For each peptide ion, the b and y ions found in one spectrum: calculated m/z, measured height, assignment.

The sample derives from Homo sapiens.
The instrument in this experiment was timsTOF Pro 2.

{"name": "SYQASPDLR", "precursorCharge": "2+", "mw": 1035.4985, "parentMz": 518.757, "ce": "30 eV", "masses": [949.474, 786.410, 658.352, 634.283, 587.315, 500.283, 450.198, 403.230, 379.161, 288.203, 251.103], "heights": [11, 555, 1000, 17, 506, 432, 38, 104, 189, 559, 73], "ion": ["y8", "y7", "y6", "b6", "y5", "y4", "b4", "y3", "b3", "y2", "b2"]}

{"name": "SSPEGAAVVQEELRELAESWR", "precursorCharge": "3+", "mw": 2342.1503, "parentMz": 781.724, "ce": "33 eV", "masses": [1085.050, 1085.027, 1036.524, 972.003, 943.492, 907.973, 872.455, 822.921, 773.386, 699.331, 644.836, 600.262, 580.315, 529.225], "heights": [431, 949, 606, 562, 307, 715, 496, 1000, 438, 365, 635, 234, 182, 372], "ion": ["y19 2+", "b20 2+", "y18 2+", "y17 2+", "y16 2+", "y15 2+", "y14 2+", "y13 2+", "y12 2+", "b8", "y10 2+", "b7", "y9 2+", "b6"]}

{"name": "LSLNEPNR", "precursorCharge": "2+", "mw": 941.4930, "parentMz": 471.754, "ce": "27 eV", "masses": [829.416, 742.384, 629.300, 557.293, 515.257, 386.215], "heights": [218, 437, 1000, 68, 198, 785], "ion": ["y7", "y6", "y5", "b5", "y4", "y3"]}

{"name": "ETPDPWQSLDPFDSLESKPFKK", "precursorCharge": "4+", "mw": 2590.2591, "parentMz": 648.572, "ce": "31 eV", "masses": [1325.710, 1178.642, 1132.565, 1075.052, 1063.615, 976.583, 941.400, 933.486, 869.457, 863.499, 854.368, 769.398, 734.456, 726.309, 711.885, 663.359, 647.424, 589.824, 540.230, 519.329, 443.177, 328.150], "heights": [231, 433, 649, 828, 500, 500, 216, 1000, 948, 425, 396, 694, 433, 82, 918, 567, 582, 754, 328, 537, 582, 410], "ion": ["y11", "y10", "y19 2+", "y18 2+", "y9", "y8", "b8", "y16 2+", "y15 2+", "y7", "b7", "y13 2+", "y6", "b6", "y12 2+", "y11 2+", "y5", "y10 2+", "b5", "y4", "b4", "b3"]}